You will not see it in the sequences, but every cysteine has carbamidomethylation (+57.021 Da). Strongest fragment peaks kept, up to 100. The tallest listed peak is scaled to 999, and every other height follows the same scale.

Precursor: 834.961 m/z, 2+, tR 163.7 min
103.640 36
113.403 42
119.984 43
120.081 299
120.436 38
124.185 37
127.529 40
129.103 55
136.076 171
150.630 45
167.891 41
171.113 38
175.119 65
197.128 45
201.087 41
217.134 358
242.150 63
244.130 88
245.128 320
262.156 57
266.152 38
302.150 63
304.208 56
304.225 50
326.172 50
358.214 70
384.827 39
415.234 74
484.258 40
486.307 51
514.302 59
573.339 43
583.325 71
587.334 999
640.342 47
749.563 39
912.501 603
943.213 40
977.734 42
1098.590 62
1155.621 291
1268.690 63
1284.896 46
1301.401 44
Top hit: GVPFLGSVPLDPALMR [fairly confident]
PTMs: none | Calculated mass: 1667.9069 Da | Explained intensity: 74% | Bond coverage: 6 of 15 | Species: Homo sapiens | Measured neutral mass: 1667.907 Da | Cleavage: one end was not made by the enzyme | Order taken from the database: G1-F4, S7-V8, P9-D11, P12-M15
Fragment annotation: 120.081 -> F immonium | 129.103 -> a2+ | 171.113 -> internal LG | 175.119 -> y1+ | 197.128 -> internal VP | 217.134 -> internal PF-CO | 244.130 -> internal GSV | 245.128 -> internal PF | 326.172 -> internal PLD | 358.214 -> internal PFL | 415.234 -> internal PFLG | 486.307 -> a5+ | 514.302 -> b5+ | 587.334 -> y5+ | 640.342 -> b7-H2O+ | 912.501 -> y8+ | 1098.590 -> y10+ | 1155.621 -> y11+ | 1268.690 -> y12+

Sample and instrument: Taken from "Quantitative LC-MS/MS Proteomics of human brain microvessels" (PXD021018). The analysed material came from Homo sapiens. Sample details: material: brain microvessels; extract: tryptic peptides (FASP). The protease used was trypsin. The mass spectrometer used was Q Exactive HF, with HCD as the fragmentation method.